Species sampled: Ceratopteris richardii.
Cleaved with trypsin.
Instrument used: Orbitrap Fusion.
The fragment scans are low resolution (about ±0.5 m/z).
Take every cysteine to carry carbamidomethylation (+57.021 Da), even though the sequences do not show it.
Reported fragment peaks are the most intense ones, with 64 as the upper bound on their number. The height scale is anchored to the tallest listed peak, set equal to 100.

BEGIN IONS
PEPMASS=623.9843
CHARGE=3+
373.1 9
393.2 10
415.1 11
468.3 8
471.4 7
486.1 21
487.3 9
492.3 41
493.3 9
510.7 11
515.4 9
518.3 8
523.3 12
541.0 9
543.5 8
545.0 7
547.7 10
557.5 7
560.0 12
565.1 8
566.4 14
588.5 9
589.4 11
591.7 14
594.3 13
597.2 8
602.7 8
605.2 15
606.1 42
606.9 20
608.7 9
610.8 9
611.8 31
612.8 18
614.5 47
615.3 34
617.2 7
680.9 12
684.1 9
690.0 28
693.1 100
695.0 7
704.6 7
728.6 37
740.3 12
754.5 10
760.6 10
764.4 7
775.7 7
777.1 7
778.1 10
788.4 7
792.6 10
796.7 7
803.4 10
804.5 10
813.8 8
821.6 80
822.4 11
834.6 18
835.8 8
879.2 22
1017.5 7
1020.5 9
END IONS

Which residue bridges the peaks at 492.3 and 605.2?
The separation is 112.9, consistent with leucine or isoleucine (L/I) at residue mass 113.1.

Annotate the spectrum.
y3 +MSR = 393.2 | y4 +V = 492.3 | y5 +I = 605.2 | y7 +DN = 834.6 | y12^2 = 693.1 | y13^2 +A = 728.6 | y15^2 +GE = 821.6 | y16^2 +D = 879.2 | b4 = 415.1 | b13^2 = 690.0 | b5-18 = 468.3 | b5 or y13^3 = 486.1 | y4 M+1 = 493.3

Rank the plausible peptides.
IDGEAPDKPLDNIVMSR (confidence 99%)

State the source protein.
non-specific serine/threonine protein kinase (KP509_17G078900, A0A8T2SWI7), residues 331 to 347.